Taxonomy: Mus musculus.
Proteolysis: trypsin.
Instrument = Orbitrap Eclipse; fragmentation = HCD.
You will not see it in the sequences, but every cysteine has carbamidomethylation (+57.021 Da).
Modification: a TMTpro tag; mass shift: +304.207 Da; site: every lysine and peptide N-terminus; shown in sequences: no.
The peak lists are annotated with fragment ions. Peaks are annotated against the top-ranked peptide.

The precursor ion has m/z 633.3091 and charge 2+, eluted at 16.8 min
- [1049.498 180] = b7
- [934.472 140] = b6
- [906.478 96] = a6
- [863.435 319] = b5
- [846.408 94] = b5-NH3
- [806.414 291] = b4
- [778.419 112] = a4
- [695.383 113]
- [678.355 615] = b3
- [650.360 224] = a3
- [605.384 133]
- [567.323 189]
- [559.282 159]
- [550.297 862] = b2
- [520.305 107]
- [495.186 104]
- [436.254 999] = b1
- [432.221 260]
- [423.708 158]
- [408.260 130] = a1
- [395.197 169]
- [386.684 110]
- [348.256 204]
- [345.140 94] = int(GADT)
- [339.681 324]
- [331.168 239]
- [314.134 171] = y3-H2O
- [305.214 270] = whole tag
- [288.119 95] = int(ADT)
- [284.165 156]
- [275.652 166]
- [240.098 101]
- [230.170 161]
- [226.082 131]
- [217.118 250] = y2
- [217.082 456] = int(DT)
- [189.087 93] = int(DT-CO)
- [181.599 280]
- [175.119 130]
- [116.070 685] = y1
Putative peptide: MNQQGADTP - very high, 99%
Elemental formula: C45[13C]7H85N13[15N]2O19S | Calculated monoisotopic mass: 1264.6042 Da | Mass error: -0.5 ppm | Matched intensity: 65% | Backbone bonds with an ion: 8 of 8 | Protein match: SEC14-like protein 2 (Sec14l2, Q99J08) | Protein's organism: Mus musculus | Specificity: one end was not made by the enzyme | Stretches of unproven order: none